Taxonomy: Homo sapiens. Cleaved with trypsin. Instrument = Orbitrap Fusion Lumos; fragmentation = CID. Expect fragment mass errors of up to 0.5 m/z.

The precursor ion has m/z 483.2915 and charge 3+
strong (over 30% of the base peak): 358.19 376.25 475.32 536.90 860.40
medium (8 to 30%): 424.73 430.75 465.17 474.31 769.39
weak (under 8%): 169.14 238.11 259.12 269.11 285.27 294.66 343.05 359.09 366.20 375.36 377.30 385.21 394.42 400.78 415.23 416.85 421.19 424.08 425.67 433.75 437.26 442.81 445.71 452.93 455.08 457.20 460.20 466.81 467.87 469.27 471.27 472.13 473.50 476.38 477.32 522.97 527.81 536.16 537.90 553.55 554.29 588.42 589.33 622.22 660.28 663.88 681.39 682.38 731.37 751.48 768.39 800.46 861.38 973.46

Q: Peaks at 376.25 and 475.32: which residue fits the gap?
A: The gap comes to 99.07. The residue that fits is valine (V), residue mass 99.07.

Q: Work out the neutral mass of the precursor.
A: 1446.853 Da, i.e. (m/z − 1.00728) × 3.

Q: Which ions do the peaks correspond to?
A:
ion	m/z
y3(2+)	294.66
y1-H2O	358.19
y1-H2O iso1	359.09
b5(2+)	366.20
y1	376.25
y1 iso1	377.30
b6(2+) or y6(2+)	430.75
b2	474.31
y2	475.32
y2 iso1	476.38
b8(2+)	536.90
y3	588.42
b4	660.28
b5	731.37
b6	860.40
b6 iso1	861.38
b7	973.46

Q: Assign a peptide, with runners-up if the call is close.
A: [+229.1629]-LMDAAELVK[+229.1629]
Confidence: 0.99

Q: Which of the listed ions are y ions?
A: y1, y2 and y3.

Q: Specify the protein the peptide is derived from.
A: CWF19-like protein 1 (CWF19L1, Q69YN2), residues 248 to 256.

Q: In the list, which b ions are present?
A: b2, b4, b5, b6, b7 and b8.